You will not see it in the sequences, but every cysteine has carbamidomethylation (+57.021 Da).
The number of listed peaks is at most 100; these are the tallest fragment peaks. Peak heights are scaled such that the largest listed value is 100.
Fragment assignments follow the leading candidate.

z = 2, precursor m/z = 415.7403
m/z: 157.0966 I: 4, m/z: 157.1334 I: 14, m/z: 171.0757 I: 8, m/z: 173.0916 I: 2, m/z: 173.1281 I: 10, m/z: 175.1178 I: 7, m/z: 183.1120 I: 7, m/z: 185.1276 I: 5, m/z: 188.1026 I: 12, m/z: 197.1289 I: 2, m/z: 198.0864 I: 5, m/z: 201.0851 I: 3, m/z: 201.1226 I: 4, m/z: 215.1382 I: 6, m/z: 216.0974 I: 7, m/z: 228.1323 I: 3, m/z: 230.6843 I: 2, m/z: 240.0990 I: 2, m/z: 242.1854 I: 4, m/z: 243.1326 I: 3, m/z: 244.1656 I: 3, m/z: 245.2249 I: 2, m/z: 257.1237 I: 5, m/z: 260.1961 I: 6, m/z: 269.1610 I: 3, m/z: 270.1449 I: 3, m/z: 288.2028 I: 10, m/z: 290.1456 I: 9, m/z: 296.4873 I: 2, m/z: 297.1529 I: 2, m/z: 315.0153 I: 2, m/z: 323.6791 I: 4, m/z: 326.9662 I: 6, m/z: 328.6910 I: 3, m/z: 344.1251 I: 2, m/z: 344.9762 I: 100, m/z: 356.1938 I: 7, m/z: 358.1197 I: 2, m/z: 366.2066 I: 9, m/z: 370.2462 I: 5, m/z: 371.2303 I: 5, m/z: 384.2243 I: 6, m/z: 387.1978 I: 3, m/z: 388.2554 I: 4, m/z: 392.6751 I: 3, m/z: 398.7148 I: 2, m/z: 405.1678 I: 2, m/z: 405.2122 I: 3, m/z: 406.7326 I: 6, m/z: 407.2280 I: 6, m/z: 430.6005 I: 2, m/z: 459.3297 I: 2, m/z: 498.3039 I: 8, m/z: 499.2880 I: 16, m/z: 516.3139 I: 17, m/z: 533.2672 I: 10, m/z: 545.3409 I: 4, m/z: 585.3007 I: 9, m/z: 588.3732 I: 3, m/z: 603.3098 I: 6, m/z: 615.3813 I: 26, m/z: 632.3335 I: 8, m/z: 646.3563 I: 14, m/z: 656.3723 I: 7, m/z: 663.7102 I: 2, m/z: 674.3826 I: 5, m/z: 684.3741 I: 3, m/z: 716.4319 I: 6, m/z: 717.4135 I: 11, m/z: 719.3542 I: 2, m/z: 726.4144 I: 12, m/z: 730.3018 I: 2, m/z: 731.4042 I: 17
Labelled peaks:
615.3813 → y5
516.3139 → y4
499.2880 → y4-NH3
188.1026 → a2
498.3039 → y4-H2O
656.3723 → a6
356.1938 → internal VQQ
216.0974 → b2
260.1961 → y2
406.7326 → parent-H2O²⁺
407.2280 → parent-NH3²⁺
716.4319 → y6
371.2303 → y3-NH3
370.2462 → y3-H2O
198.0864 → b2-H2O
388.2554 → y3
242.1854 → y2-H2O
684.3741 → b6
297.1529 → b3-H2O
Potential peptides:
* NTVQQIK	0.99
Chemical formula: C35H63N11O12; Calculated monoisotopic mass: 829.4658 Da; Precursor mass error: +0.3 ppm; Matched intensity: 29%; Backbone bonds with an ion: 6 of 6; Species: Aquifex aeolicus; Residues the ladder does not order: none

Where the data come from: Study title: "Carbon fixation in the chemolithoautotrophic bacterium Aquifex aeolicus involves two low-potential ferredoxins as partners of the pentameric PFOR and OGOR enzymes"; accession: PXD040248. The sample was taken from Aquifex aeolicus. Sample conditions: strain: VF5; material: cells; medium: SME mineral medium with thiosulfate under H2/CO2; time: late exponential phase; extract: total protein extract (5% SDS), S-Trap digestion. Protein cleavage by trypsin. Fragmentation by HCD; spectra measured on Q Exactive.